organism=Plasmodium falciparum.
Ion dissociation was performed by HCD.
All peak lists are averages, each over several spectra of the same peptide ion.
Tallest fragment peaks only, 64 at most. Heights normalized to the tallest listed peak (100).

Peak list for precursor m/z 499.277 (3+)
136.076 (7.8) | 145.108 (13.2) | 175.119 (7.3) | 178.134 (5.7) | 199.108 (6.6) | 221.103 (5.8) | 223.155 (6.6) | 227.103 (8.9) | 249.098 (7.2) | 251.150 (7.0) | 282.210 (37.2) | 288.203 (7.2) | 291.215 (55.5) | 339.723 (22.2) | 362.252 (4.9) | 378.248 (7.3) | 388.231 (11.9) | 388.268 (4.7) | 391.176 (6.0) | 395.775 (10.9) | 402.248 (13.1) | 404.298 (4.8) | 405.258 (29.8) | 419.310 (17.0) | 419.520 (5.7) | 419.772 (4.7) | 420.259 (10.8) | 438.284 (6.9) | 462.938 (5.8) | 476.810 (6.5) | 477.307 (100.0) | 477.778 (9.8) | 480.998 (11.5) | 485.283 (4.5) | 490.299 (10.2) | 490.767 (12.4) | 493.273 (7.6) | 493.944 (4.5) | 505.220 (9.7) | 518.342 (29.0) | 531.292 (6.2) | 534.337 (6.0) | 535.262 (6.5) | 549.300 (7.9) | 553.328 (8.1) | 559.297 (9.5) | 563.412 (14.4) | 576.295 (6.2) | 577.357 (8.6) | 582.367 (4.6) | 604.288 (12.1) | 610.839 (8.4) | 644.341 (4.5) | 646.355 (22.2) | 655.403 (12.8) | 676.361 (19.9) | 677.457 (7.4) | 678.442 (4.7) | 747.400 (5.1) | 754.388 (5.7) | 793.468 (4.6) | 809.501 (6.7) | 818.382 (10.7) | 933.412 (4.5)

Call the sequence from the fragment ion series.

With a charge of 3+, the precursor at m/z 499.277 amounts to 1494.809 Da as a neutral molecule.

y-ion series, C-terminus onward, starting at 19.018 (water plus a proton):
y1 291.215: +272.197 = K(+144.10)
y2 563.412: +272.197 = K(+144.10)
y3 678.442: +115.030 = D
y4 793.468: +115.026 = D
Gap from the last y ion to MH+: 702.35 = unidentified residues

b-ion series, N-terminus onward, starting at 1.007 (a proton):
b2 391.176: +390.169 = possibly D + M, after taking off the terminal +144.10
b3 505.220: +114.044 = N
b4 604.288: +99.068 = V
b6 818.382: +214.094 = possibly D + V
b7 933.412: +115.030 = D
What is left from the last b ion to MH+ less water: 544.39 = a gap consistent with K(+144.10) + K(+144.10)

Across the two ladders, b 604.288 to the complement of y 793.468: 99.07 = V

Partial sequence: <gap 390.169>NVVDDK(itraq4)K(itraq4).

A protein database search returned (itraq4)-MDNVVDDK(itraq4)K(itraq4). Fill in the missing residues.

Gap 390.169 -> (itraq4)-MD (390.169)
Total: 1494.808 Da calculated, 1494.809 Da from the precursor.

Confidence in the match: confident, 99%
Peak identities:
m/z 145.108: tag ion
m/z 282.210: y2(2+)
m/z 291.215: y1
m/z 339.723: y3(2+)
m/z 388.231: y4-18(2+)
m/z 391.176: b2
m/z 493.273: parent-18(3+)
m/z 505.220: b3
m/z 553.328: y7(2+)
m/z 563.412: y2
m/z 576.295: a4
m/z 604.288: b4
m/z 610.839: y8(2+)
m/z 678.442: y3
m/z 793.468: y4
m/z 818.382: b6
m/z 933.412: b7